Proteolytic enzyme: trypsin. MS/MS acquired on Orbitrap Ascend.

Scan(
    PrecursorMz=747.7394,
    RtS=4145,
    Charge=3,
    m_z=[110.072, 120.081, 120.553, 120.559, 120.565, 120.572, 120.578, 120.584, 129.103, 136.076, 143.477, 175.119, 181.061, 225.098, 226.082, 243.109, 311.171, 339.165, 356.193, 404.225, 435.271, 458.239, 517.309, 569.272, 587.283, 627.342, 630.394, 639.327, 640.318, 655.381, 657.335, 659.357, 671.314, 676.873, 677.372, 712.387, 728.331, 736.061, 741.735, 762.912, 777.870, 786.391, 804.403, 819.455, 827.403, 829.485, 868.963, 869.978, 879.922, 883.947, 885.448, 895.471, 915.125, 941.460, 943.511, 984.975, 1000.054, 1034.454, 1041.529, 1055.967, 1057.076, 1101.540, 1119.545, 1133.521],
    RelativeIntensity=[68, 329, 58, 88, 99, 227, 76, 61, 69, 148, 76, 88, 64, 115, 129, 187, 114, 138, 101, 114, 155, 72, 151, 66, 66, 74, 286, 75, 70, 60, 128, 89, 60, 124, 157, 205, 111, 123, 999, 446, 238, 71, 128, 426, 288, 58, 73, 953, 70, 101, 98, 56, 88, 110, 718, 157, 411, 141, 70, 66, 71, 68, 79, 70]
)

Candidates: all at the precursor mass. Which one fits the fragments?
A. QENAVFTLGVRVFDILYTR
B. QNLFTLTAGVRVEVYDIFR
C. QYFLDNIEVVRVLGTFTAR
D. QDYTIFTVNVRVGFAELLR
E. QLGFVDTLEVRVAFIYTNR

Candidate B, QNLFTLTAGVRVEVYDIFR. Matches (b and y ions) = 2 for A, 12 for B, 2 for C, 2 for D and 2 for E.

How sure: 99%
Peak annotations:
mz,ion
120.081,imm. F
136.076,imm. Y
175.119,y1
225.098,b2-H2O
226.082,b2-NH3
243.109,b2
339.165,b3-NH3
356.193,b3
435.271,y3
587.283,b5-NH3
676.873,y11++
677.372,y11++ M+1
712.387,y12++
741.735,p-H2O+++
762.912,y13++
819.455,y14++
869.978,y15++
943.511,y16++
1000.054,y17++
1057.076,y18++